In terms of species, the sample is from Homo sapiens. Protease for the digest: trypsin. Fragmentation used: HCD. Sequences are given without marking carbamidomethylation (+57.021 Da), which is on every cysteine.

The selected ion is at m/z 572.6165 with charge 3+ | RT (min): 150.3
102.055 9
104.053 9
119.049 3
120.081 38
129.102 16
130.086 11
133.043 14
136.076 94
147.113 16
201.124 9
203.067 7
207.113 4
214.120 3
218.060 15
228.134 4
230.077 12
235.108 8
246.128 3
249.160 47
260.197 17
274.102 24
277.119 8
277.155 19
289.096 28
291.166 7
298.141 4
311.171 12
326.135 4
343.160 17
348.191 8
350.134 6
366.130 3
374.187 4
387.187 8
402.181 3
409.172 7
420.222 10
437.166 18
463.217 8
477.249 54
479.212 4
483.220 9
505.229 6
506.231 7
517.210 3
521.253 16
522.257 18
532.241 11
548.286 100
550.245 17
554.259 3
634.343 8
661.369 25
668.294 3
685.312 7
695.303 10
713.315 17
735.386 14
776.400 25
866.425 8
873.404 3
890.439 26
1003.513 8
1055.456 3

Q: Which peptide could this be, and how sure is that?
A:
  LYSN[+0.9840]AYLNDLAGCIK [0.99]

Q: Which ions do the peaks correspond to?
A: 129.102 y1-H2O; 130.086 y1-NH3; 133.043 imm. C(cam); 136.076 imm. Y; 147.113 y1; 203.067 internal SN[+0.9840]; 207.113 internal AY-CO; 218.060 internal GC; 228.134 internal LN; 230.077 internal ND; 235.108 internal AY; 249.160 a2; 260.197 y2; 274.102 internal SN[+0.9840]A; 277.155 b2; 289.096 internal AGC; 343.160 internal LND; 348.191 internal AYL; 350.134 internal N[+0.9840]AY; 366.130 internal YSN[+0.9840]; 402.181 internal LAGC; 420.222 y3; 437.166 internal YSN[+0.9840]A; 463.217 internal N[+0.9840]AYL; 477.249 y4; 479.212 b4; 522.257 a5; 532.241 b5-H2O; 548.286 y5; 550.245 b5; 661.369 y6; 695.303 b6-H2O; 713.315 b6; 776.400 y7; 873.404 y8-NH3; 890.439 y8; 1003.513 y9; 1055.456 b9

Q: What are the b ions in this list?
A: b2, b4, b5, b6 and b9.

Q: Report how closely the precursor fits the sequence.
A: The expected m/z is 572.6152, making the error +2.4 ppm.

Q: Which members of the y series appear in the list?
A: y1, y2, y3, y4, y5, y6, y7, y8 and y9.

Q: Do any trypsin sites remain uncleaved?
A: No.